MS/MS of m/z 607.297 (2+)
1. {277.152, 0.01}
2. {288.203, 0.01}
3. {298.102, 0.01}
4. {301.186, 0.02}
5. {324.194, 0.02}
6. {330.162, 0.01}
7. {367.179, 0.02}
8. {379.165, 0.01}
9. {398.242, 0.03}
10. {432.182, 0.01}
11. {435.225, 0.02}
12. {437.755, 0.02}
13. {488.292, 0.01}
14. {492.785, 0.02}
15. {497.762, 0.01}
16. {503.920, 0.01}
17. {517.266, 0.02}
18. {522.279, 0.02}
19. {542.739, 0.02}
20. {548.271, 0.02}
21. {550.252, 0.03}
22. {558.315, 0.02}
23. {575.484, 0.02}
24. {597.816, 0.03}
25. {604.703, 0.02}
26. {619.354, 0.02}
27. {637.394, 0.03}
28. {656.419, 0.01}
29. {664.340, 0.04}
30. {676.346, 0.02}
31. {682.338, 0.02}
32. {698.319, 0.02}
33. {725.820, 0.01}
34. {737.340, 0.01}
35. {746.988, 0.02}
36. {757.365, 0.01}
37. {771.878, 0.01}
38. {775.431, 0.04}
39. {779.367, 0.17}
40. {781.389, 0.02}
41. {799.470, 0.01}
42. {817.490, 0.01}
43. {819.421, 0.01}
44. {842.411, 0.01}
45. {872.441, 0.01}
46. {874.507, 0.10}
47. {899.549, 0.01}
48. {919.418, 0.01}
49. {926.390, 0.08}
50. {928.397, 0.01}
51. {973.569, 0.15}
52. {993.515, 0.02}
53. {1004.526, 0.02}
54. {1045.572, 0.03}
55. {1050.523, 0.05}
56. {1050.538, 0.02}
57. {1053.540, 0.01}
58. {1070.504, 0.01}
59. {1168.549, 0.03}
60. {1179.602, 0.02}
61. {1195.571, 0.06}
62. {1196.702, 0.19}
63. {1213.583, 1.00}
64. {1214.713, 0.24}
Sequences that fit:
- YGK(hib)DFNDIR (0.40)
- anything else (0.60)
Precursor neutral mass: 1212.579 Da
Interpreted peaks:
288.203,y2
435.225,b3
550.252,b4
664.340,y5
779.367,y6
926.390,b7
1050.523,y8
1213.583,precursor

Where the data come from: The specimen is from Mus musculus. Sample details: material: kidney. Proteolytic enzyme: trypsin. Measurements were performed with timsTOF Pro as the instrument. These are deconvoluted peaks, so an ion of higher charge, the precursor included, can appear at its 1+ m/z.